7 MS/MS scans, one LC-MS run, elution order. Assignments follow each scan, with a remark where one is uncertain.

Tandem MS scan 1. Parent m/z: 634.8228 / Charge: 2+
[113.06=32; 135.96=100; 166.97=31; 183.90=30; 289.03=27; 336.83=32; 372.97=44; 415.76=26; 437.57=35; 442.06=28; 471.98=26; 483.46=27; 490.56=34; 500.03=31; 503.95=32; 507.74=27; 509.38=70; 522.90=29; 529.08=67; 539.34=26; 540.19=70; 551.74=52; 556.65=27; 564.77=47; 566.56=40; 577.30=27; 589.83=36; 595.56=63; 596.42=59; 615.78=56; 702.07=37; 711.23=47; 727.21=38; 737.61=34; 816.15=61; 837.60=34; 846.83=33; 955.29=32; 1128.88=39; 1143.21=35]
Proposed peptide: unassigned

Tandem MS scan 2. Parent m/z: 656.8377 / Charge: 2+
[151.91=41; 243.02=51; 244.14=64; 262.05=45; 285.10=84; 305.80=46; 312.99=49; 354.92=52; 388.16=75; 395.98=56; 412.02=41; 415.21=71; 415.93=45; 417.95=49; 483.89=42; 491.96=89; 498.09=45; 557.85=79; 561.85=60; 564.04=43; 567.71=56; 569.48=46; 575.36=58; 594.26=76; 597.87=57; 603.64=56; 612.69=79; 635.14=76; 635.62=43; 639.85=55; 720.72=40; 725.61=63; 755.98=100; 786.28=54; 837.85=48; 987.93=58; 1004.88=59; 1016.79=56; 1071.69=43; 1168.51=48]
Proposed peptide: unassigned

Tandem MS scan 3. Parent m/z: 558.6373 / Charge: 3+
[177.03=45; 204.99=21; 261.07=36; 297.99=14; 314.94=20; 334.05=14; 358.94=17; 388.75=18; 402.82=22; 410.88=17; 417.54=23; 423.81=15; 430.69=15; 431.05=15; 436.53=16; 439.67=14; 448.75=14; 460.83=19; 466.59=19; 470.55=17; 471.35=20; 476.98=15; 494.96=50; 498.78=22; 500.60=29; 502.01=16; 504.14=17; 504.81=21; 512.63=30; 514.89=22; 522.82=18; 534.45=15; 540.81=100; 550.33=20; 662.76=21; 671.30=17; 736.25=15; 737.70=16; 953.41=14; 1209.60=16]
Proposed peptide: GFEQLAALRDQLANK, 50%
Annotation: a2 at 177.03, b2 at 204.99, y2 at 261.07, b3 at 334.05, y9^2+ at 514.89, y10^2+ at 550.33, y6-17 or y12^2+ at 671.30

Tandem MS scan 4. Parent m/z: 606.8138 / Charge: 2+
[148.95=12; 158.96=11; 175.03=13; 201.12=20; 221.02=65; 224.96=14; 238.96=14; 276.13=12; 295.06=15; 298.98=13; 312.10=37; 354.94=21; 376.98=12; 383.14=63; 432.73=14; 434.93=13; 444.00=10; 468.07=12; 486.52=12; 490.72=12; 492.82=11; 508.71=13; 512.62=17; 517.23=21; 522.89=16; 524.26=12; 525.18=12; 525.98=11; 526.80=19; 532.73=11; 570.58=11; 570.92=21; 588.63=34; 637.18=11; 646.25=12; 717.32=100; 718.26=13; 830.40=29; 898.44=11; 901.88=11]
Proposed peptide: (-17.03)-QAEAIAEQLTR, 95%
Annotation: y1 at 175.03, y2 at 276.13, b3-17 at 295.06, b3 at 312.10, b4 at 383.14, y4 at 517.23, y5 at 646.25, y6 at 717.32, y6 M+1 at 718.26, y7 at 830.40

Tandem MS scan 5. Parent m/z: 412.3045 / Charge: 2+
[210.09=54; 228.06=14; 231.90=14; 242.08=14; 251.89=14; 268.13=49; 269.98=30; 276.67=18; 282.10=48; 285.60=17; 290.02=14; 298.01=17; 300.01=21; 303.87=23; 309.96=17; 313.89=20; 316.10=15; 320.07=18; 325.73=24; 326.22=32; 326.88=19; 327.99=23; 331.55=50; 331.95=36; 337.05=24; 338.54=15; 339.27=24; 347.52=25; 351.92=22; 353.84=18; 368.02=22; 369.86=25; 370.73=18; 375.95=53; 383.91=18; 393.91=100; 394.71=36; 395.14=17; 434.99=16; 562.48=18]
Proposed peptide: unknown

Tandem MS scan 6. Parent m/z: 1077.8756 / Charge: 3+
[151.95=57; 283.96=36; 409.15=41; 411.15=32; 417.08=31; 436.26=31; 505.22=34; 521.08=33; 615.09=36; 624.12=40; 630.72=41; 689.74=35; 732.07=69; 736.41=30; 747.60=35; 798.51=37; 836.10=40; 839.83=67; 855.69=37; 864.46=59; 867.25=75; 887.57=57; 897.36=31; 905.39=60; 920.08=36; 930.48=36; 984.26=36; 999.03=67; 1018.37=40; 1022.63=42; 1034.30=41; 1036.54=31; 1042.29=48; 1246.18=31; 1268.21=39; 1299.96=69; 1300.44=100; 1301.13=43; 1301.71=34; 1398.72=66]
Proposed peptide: no confident match

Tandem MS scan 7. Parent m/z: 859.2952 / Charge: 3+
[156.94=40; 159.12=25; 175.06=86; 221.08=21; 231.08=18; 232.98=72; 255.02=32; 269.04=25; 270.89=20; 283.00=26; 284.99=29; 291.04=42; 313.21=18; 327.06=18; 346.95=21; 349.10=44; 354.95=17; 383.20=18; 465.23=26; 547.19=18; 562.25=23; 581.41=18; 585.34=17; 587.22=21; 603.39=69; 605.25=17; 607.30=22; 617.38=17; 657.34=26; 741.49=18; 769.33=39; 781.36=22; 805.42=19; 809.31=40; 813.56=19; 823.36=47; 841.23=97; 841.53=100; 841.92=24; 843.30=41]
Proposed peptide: unidentified

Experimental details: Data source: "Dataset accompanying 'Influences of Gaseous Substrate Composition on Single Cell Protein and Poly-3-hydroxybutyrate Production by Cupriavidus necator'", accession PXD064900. The sample originates from Cupriavidus necator H16. Cell lysis and trypsin digestion by pressure cycling; nanoLC 240 min on Ultimate 3000 with Orbitrap Fusion Lumos, data-dependent OT-IT acquisition; label-free quantification in Proteome Discoverer. Sample conditions: strain: H16 (ATCC 17699); material: cell pellet; medium: defined minimal medium DSM 55 modified. The enzyme used for digestion was trypsin. The experiment used Orbitrap Fusion Lumos as its mass spectrometer. MS2 resolution: low (0.5 m/z tolerance).